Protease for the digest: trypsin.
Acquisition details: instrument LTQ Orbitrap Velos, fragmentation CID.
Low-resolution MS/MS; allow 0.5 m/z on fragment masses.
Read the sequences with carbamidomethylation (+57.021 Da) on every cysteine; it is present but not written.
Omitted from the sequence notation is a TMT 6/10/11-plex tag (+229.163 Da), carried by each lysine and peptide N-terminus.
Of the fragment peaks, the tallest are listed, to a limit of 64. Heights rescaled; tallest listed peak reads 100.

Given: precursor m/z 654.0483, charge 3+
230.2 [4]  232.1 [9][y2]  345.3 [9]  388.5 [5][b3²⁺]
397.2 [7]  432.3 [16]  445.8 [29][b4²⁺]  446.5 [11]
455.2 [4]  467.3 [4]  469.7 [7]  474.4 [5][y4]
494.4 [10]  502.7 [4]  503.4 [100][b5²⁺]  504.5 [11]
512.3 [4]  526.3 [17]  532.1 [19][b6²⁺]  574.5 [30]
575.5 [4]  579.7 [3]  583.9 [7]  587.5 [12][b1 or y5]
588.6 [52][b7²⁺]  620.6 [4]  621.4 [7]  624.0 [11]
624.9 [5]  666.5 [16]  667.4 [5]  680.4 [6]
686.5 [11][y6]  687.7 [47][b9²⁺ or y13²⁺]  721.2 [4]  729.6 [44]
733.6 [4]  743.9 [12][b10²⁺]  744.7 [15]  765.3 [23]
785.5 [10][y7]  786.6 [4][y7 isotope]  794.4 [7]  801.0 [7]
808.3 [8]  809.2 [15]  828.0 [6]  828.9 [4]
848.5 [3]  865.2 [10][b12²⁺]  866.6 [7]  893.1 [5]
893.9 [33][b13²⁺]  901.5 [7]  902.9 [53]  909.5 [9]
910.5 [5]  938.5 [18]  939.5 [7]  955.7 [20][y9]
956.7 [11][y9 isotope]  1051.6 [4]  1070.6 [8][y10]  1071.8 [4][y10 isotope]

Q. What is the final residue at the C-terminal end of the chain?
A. The residue is arginine (R).

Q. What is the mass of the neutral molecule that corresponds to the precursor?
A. 1959.123 Da, calculated as (m/z − 1.00728) × 3.

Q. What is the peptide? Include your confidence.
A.
1) KMGDDGLVVLLEGR [secure]